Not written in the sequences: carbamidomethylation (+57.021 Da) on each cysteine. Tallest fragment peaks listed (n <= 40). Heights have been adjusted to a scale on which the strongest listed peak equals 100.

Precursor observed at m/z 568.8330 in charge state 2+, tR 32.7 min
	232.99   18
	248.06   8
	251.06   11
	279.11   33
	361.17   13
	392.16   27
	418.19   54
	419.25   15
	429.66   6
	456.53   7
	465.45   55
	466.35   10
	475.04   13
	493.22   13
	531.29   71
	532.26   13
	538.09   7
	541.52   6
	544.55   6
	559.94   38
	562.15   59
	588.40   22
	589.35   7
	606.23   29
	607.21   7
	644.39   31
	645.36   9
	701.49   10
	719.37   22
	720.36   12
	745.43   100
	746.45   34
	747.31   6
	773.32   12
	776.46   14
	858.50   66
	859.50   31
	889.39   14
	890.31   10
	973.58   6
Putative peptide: YDITLIGITK, 99%
PTMs: none; Theoretical neutral mass: 1135.6489 Da; Intensity explained: 74%; Cleavages seen: 8 of 9; Source protein: D-alanine--D-alanine ligase (ddl, A0A6N2Z8H5); Observed mass: 1135.651 Da
Peak labels:
  745.43 y7
  531.29 y5
  858.50 y8
  418.19 y4
  559.94 p-H2O++
  746.45 y7 iso1
  279.11 b2
  644.39 y6
  859.50 y8 iso1
  606.23 b5
  392.16 b3
  719.37 b6
  419.25 y4 iso1
  776.46 b7
  889.39 b8
  493.22 b4
  475.04 b4-H2O
  532.26 y5 iso1
  361.17 y3
  720.36 b6 iso1
  251.06 a2
  645.36 y6 iso1
  248.06 y2
  607.21 b5 iso1
  973.58 y9
  429.66 y8++

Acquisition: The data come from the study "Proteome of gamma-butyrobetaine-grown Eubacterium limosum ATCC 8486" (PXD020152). Sample source (organism): Eubacterium limosum. Sample conditions: strain: ATCC 8486; genome: CP019962.1; material: cells; treatment: gamma-butyrobetaine as growth substrate; dose: 50 mM; medium: defined anaerobic low salt medium. Proteolytic enzyme: trypsin. MS used: Orbitrap Fusion. Fragment masses are of low resolution, good to about 0.5 m/z.